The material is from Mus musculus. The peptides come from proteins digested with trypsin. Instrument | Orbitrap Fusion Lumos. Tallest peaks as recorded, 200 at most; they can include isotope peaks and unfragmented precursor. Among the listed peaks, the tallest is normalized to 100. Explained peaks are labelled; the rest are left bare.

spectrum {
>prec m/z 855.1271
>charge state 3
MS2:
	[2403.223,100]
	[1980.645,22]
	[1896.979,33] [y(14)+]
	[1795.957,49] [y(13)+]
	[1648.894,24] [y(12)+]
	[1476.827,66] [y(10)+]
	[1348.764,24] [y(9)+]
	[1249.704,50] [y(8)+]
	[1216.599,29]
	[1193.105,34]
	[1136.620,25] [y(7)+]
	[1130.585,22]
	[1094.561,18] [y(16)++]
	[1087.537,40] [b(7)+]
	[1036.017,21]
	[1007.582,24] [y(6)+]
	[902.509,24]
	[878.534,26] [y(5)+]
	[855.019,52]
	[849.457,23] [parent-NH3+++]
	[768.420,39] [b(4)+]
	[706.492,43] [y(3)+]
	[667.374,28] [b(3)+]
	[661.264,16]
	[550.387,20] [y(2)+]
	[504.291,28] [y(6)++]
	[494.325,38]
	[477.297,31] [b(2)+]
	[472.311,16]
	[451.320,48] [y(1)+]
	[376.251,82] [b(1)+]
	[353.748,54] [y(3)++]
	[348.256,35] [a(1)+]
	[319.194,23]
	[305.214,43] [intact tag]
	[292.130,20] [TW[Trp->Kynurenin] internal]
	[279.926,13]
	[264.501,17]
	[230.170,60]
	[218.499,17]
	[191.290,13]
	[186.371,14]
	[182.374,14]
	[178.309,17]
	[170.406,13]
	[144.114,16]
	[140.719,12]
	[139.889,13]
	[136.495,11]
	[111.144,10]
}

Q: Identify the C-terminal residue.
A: Lysine (K)

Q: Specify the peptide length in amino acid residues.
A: The peptide has 17 residues.

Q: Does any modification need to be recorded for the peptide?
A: Yes. To be listed: a TMTpro tag on the N-terminus, oxidation to kynurenine on W3 and a TMTpro tag on K17.

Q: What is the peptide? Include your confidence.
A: [TMTpro]-ATW[Trp->Kynurenin]TFGDQVLEEGDRVK[TMTpro] - 90%

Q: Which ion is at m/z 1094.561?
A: The signal at m/z 1094.561 corresponds to y(16)++, namely the last 16 residues (TWTFGDQVLEEGDRVK), charge 2+.

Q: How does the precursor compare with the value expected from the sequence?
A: Expected m/z 855.1264; deviation +0.8 ppm.

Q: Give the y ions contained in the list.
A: y1, y2, y3, y5, y6, y7, y8, y9, y10, y12, y13, y14 and y16.